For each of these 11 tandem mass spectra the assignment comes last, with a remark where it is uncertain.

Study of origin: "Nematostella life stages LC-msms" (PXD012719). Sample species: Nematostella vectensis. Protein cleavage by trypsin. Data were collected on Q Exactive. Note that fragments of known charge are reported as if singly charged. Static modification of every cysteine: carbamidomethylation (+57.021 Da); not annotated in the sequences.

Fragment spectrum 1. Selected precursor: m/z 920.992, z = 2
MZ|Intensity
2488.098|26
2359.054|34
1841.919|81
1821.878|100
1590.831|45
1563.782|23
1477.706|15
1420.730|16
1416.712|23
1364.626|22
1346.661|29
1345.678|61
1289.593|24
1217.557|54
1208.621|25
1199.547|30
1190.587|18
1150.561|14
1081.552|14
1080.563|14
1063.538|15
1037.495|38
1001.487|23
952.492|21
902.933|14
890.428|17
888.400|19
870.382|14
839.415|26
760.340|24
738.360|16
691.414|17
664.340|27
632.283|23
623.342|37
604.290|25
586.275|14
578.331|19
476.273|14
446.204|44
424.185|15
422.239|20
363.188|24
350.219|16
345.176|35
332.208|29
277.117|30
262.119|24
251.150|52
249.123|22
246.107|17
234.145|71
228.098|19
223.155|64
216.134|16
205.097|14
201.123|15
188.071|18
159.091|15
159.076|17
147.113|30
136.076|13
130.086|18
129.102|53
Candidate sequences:
* HIVAGNMQDAILGVFQK (confident, 99%)
Mods: none
Monoisotopic mass: 1839.9665 Da
Order taken from the database: H1-I2, G5-I11, G13-V14, F15-Q16
Annotation: 147.113 = y1, 422.239 = y3, 578.331 = y5, 691.414 = y6, 1420.730 = y13, 1590.831 = y15, 251.150 = b2, 350.219 = b3, 1150.561 = b11, 129.102 = y1-H2O, 130.086 = y1-NH3, 332.208 = b3-H2O, 223.155 = a2

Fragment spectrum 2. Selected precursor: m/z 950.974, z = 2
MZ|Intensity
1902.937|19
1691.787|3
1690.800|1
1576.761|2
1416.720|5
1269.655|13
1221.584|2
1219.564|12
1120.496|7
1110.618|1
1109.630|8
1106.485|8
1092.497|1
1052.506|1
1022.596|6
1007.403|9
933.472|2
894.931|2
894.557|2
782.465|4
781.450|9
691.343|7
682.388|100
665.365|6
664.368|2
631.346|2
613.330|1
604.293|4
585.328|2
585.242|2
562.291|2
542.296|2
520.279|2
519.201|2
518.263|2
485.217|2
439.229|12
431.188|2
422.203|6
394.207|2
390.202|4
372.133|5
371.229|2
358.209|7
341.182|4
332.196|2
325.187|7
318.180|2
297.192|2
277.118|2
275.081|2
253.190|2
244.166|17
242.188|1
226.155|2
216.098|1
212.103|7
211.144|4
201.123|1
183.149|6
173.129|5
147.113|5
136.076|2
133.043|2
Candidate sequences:
* LPNCFCSGALVPGGLNPK (confident, 99%)
Mods: only the fixed ones
Monoisotopic mass: 1899.9335 Da
Order taken from the database: L1-P2, G8-A9, G13-L15
Annotation: 147.113 = y1, 244.166 = y2, 358.209 = y3, 585.328 = y6, 682.388 = y7, 781.450 = y8, 1022.596 = y11, 1109.630 = y12, 1269.655 = y13, 1416.720 = y14, 1576.761 = y15, 1690.800 = y16, 211.144 = b2, 325.187 = b3, 485.217 = b4, 1007.403 = b9, 1120.496 = b10, 1219.564 = b11, 226.155 = y2-H2O, 341.182 = y3-NH3, 665.365 = y7-NH3, 183.149 = a2, 297.192 = a3, 1092.497 = a10, 212.103 = internal PN, 216.098 = internal SGA, 275.081 = internal NC, 372.133 = internal PNC, 439.229 = internal PGGLN, 519.201 = internal PNCF, 133.043 = imm. C(cam)

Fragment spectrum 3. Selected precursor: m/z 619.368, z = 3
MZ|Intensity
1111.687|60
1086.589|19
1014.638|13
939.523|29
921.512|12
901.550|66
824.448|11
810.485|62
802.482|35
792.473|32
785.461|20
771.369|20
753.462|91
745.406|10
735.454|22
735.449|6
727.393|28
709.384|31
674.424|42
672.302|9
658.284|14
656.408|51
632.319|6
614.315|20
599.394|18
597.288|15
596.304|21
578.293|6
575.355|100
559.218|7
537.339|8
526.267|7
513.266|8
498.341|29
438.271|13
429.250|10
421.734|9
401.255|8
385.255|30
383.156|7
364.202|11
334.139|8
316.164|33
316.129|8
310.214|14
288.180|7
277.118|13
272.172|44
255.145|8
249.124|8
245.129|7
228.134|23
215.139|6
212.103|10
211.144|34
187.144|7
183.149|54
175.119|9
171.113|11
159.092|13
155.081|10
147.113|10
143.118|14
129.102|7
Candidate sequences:
* QTTSITLPIVQVPFAIK (confident, 99%)
Mods: none
Monoisotopic mass: 1855.0819 Da
Order taken from the database: Q1-T6, P13-I16
Annotation: 147.113 = y1, 575.355 = y5, 288.180 = y5++, 674.424 = y6, 802.482 = y7, 901.550 = y8, 1014.638 = y9, 1111.687 = y10, 632.319 = b6, 745.406 = b7, 129.102 = y1-H2O, 785.461 = y7-NH3, 212.103 = b2-H2O, 513.266 = b5-H2O, 614.315 = b6-H2O, 727.393 = b7-H2O, 824.448 = b8-H2O, 310.214 = internal PIV, 316.164 = internal PFA, 429.250 = internal PFAI, 438.271 = internal PIVQ, 537.339 = internal PIVQV

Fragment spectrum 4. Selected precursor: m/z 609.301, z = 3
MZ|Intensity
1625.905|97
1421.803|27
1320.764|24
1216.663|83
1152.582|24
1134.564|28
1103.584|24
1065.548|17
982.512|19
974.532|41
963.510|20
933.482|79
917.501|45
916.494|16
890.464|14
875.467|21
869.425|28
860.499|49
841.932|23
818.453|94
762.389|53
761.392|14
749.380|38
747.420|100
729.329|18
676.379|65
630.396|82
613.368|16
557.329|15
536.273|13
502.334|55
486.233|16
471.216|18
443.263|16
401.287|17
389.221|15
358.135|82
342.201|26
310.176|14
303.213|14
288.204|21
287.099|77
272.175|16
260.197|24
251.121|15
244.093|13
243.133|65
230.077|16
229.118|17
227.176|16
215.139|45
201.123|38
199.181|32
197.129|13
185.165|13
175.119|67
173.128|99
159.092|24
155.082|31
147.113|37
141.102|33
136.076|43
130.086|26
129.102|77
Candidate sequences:
* QFIDQNFDGMQTLIR (confident, 99%)
Mods: none
Monoisotopic mass: 1824.8829 Da
Order taken from the database: Q1-I3, D4-F7, G9-M10
Annotation: 175.119 = y1, 288.204 = y2, 401.287 = y3, 502.334 = y4, 630.396 = y5, 818.453 = y7, 933.482 = y8, 389.221 = b3, 613.368 = y5-NH3, 486.233 = b4-H2O, 729.329 = b6-NH3, 358.135 = internal DQN

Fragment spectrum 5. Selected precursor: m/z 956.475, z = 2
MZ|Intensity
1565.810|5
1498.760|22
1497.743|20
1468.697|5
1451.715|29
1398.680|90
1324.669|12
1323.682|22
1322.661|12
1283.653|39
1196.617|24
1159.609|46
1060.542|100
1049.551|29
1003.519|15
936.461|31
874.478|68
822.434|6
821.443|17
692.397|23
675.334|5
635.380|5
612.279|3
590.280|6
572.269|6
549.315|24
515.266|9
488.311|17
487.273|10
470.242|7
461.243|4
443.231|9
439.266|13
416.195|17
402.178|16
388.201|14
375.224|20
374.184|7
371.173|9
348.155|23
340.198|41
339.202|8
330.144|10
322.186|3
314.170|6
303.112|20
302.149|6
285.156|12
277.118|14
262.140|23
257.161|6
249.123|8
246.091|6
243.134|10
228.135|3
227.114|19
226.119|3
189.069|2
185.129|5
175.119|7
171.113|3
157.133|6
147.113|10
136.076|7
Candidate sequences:
* EFALEYVGEPIDNLFR (confident, 99%)
Mods: none
Monoisotopic mass: 1910.9414 Da
Order taken from the database: E1-F2, P10-D12, N13-L14
Annotation: 175.119 = y1, 322.186 = y2, 549.315 = y4, 874.478 = y7, 1003.519 = y8, 1060.542 = y9, 1159.609 = y10, 1322.661 = y11, 1451.715 = y12, 277.118 = b2, 348.155 = b3, 461.243 = b4, 590.280 = b5, 330.144 = b3-H2O, 443.231 = b4-H2O, 572.269 = b5-H2O, 249.123 = a2, 314.170 = internal ALE, 136.076 = imm. Y

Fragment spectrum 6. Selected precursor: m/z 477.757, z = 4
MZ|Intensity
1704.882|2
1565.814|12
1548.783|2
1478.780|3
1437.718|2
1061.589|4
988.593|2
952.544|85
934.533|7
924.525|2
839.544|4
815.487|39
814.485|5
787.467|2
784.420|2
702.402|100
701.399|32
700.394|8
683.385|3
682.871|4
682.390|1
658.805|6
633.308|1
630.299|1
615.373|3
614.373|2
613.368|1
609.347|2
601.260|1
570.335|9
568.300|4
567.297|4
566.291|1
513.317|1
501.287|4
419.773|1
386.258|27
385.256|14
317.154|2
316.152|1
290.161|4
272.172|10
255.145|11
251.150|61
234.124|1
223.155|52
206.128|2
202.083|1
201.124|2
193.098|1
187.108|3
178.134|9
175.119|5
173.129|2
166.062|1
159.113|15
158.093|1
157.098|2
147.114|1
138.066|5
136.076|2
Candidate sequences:
* SVGVSNFGVHHLEELRK (fairly confident, 90%)
Mods: none
Monoisotopic mass: 1907.0013 Da
Order taken from the database: S1-V2, G3-V4, G8-V9, L12-R16
Annotation: 147.114 = y1, 787.467 = y6, 924.525 = y7, 1061.589 = y8, 609.347 = y10++, 682.871 = y11++, 1478.780 = y12, 1565.814 = y13, 187.108 = b2, 1548.783 = y13-NH3, 1704.882 = y15-NH3, 159.113 = a2

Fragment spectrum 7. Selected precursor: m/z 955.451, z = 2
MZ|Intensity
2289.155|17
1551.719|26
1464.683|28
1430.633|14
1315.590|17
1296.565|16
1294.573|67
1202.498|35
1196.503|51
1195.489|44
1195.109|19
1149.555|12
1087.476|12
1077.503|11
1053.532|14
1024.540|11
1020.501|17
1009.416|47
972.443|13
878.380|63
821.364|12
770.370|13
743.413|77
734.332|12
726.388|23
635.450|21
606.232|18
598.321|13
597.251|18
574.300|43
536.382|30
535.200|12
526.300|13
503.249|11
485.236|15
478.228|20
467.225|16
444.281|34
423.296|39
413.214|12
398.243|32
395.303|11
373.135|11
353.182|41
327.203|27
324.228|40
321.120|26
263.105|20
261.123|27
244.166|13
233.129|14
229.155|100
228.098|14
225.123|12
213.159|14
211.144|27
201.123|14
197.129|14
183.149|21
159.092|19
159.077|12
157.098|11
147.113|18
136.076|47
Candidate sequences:
* SASLSGIVWMGSCPSGWK (confident, 99%)
Mods: only the fixed ones
Monoisotopic mass: 1908.8862 Da
Order taken from the database: S1-A2, S3-L4, P14-W17
Annotation: 147.113 = y1, 574.300 = y5, 734.332 = y6, 821.364 = y7, 878.380 = y8, 1009.416 = y9, 1195.489 = y10, 1294.573 = y11, 1464.683 = y13, 1551.719 = y14, 159.077 = b2, 503.249 = b6, 228.098 = b3-H2O, 485.236 = b6-H2O, 598.321 = b7-H2O, 159.092 = imm. W

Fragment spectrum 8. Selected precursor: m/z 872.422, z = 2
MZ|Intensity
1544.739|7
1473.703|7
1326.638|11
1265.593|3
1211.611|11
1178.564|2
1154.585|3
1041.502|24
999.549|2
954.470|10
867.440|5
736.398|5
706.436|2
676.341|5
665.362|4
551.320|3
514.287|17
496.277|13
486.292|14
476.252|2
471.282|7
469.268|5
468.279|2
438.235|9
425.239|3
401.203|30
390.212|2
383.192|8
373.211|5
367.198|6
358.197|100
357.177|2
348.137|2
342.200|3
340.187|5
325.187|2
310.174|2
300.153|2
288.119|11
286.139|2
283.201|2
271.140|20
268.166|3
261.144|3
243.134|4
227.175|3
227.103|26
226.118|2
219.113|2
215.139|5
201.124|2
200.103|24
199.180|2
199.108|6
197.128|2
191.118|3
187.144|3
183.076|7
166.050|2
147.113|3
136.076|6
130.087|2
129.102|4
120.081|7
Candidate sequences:
* AQAFDGLSSMANIAGYK (confident, 99%)
Mods: none
Monoisotopic mass: 1742.8298 Da
Order taken from the database: A1-Q2
Annotation: 147.113 = y1, 310.174 = y2, 367.198 = y3, 438.235 = y4, 551.320 = y5, 665.362 = y6, 736.398 = y7, 867.440 = y8, 954.470 = y9, 1041.502 = y10, 1154.585 = y11, 1211.611 = y12, 1326.638 = y13, 1473.703 = y14, 1544.739 = y15, 200.103 = b2, 271.140 = b3, 129.102 = y1-H2O, 130.087 = y1-NH3, 183.076 = b2-NH3, 286.139 = internal DGL, 120.081 = imm. F, 136.076 = imm. Y

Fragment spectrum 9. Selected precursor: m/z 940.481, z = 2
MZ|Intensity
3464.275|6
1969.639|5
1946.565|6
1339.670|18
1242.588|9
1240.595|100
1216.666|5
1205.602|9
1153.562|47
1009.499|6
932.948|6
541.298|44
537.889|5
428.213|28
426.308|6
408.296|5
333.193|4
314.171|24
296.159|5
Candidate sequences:
* (ac)-ATVNLVSPELNFSSFGR (fairly confident, 90%)
Mods: acetylation on the N-terminus
Monoisotopic mass: 1878.9476 Da
Order taken from the database: A1-V3, P8-R17
Annotation: 1153.562 = y10, 1240.595 = y11, 1339.670 = y12, 314.171 = b3, 428.213 = b4, 541.298 = b5, 296.159 = b3-H2O

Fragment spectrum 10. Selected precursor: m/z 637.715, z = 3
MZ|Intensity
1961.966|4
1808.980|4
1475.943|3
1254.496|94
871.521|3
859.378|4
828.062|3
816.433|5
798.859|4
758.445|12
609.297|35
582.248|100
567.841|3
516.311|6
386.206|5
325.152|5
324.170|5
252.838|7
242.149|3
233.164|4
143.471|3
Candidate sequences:
* AVLQAPISLFLEILQQK (tentative, 60%)
Annotation: 516.311 = y4, 758.445 = y6, 871.521 = y7, 386.206 = y3-NH3

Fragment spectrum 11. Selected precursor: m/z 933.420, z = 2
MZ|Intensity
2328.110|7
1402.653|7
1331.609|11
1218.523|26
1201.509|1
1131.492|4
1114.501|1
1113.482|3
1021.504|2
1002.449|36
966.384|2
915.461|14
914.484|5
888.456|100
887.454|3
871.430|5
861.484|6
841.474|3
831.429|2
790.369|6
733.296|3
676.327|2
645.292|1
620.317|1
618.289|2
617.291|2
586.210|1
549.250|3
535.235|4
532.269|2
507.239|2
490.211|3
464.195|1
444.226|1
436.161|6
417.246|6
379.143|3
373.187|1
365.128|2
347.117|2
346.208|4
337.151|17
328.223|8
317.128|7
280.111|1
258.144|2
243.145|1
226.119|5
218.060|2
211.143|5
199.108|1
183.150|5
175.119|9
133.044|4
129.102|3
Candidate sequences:
* VGCFALSEPDNGSDAGAAK (confident, 99%)
Mods: only the fixed ones
Monoisotopic mass: 1864.8261 Da
Order taken from the database: V1-C3, P9-D10, G12-S13, G16-K19
Annotation: 346.208 = y4, 417.246 = y5, 532.269 = y6, 676.327 = y8, 790.369 = y9, 1002.449 = y11, 1131.492 = y12, 1218.523 = y13, 1331.609 = y14, 1402.653 = y15, 317.128 = b3, 464.195 = b4, 535.235 = b5, 1113.482 = y12-H2O, 129.102 = a2, 507.239 = a5, 365.128 = internal GCF, 379.143 = internal CFA, 586.210 = internal PDNGSD, 133.044 = imm. C(cam)